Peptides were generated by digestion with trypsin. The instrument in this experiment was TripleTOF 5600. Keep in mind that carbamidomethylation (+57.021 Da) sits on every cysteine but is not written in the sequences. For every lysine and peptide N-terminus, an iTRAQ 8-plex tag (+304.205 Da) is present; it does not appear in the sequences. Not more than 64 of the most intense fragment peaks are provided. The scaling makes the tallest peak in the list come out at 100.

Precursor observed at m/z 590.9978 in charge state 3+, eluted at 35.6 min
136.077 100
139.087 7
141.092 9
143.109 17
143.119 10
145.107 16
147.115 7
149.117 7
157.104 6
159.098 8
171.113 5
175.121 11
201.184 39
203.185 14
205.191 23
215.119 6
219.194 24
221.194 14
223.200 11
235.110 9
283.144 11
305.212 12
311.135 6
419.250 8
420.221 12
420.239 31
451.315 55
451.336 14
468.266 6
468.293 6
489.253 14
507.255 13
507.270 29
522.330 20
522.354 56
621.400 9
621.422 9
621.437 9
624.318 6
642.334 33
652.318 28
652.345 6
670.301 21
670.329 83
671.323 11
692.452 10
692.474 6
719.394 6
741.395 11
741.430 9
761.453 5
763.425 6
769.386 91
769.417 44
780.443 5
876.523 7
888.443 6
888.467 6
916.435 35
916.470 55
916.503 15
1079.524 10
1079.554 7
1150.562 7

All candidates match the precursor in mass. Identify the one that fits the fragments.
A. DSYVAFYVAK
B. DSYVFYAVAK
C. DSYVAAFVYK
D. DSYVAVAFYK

Option B.

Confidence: 99%
Ion assignments:
immonium Y	136.077
b3	670.329
y2	522.354
b5	916.470
y1	451.315
b4	769.417
a3	642.334
b1	420.239
b2	507.270
b3-18	652.318
b2-18	489.253
whole tag	305.212
y4	692.452
AV-28 internal	143.119
b6	1079.524
y3	621.422
b7	1150.562
AV internal	171.113